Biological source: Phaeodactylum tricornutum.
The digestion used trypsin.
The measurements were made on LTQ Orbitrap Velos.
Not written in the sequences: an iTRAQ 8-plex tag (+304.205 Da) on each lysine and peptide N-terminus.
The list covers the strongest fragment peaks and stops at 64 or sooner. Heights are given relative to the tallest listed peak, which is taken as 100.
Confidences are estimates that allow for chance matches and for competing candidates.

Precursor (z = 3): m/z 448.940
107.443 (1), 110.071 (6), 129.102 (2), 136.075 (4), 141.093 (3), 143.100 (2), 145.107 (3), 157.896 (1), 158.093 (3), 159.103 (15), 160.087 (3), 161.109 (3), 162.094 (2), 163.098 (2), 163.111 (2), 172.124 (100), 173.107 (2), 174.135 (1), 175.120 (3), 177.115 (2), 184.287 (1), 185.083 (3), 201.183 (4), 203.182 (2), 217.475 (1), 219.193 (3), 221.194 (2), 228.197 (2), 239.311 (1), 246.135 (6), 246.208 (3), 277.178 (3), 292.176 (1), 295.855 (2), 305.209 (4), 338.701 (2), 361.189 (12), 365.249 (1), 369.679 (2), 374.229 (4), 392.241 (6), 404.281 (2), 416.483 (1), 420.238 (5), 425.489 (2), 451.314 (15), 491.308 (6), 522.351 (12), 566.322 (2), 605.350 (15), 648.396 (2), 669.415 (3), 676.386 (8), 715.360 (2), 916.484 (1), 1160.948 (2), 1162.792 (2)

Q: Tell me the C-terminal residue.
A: The residue is lysine (K).

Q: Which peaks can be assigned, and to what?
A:
451.314 y1 +K
522.351 y2 +A
669.415 y3 +F
392.241 b1 +S
491.308 b2 +V
605.350 b3 +N
676.386 b4 +A
648.396 a4
305.209 tag ion

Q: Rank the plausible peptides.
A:
1. SVNAFAK | near certain

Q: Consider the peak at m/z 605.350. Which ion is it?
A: The identity of the m/z 605.350 peak is b3: the first 3 residues (SVN), charge 1+.

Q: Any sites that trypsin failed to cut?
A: No missed cleavages.

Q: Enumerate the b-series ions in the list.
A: b1, b2, b3 and b4.